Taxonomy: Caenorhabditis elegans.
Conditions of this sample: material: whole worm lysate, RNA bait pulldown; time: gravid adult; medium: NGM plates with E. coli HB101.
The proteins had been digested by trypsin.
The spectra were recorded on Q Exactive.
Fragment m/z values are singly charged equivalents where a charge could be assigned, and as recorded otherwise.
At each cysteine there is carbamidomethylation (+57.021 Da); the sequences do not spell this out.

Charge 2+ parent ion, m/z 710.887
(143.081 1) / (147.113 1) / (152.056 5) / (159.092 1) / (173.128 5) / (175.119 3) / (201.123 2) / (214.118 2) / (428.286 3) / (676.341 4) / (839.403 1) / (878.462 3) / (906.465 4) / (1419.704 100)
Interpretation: SIATGIGETYPLAK
Confidence in the match: 90%
Modifications: none
Molecular formula: C64H105N15O21
Monoisotopic mass: 1419.7609 Da
Neutral mass: 1419.759 Da
Assigned peaks:
147.113 y1
173.128 a2
201.123 b2
428.286 y4
878.462 y8